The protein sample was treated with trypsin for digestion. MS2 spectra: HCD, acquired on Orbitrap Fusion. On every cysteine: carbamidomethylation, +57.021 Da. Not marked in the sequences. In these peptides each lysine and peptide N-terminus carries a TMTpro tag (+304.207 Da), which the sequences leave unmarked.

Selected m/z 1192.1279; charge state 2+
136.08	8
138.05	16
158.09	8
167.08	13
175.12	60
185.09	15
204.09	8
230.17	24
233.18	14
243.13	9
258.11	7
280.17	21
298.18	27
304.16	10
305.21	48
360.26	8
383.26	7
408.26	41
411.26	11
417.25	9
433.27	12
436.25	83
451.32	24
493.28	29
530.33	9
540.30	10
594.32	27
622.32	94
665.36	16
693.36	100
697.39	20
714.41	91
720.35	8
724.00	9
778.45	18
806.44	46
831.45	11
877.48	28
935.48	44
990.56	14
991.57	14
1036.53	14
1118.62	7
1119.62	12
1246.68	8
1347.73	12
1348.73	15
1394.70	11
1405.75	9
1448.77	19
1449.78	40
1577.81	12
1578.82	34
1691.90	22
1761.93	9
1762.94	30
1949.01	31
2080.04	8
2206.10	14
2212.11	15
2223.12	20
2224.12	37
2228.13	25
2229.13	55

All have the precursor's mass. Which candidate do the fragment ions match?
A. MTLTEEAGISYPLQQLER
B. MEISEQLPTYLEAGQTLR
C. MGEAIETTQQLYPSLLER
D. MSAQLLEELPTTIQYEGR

MGEAIETTQQLYPSLLER, candidate C. b and y ion matches: 5 for A, 2 for B, 20 for C and 4 for D.

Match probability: 99%
Assigned peaks: 136.08 [immonium Y], 158.09 [y1-NH3], 167.08 [internal-PS-H2O], 175.12 [y1], 185.09 [internal-PS], 243.13 [internal-IE], 258.11 [internal-GEA], 280.17 [internal-PSL-H2O], 298.18 [internal-PSL], 304.16 [y2], 305.21 [tag ion], 408.26 [a1], 411.26 [internal-PSLL], 417.25 [y3], 436.25 [b1], 493.28 [b2], 530.33 [y4], 540.30 [internal-PSLLE], 594.32 [a3], 622.32 [b3], 665.36 [y11-H2O 2+], 693.36 [b4], 697.39 [y6-NH3], 714.41 [y6], 778.45 [a5], 806.44 [b5], 877.48 [y7], 935.48 [b6], 990.56 [y8], 991.57 [y8 13C], 1036.53 [b7], 1118.62 [y9], 1246.68 [y10], 1347.73 [y11], 1348.73 [y11 13C], 1448.77 [y12], 1577.81 [y13], 1761.93 [y15], 1949.01 [b15-H2O]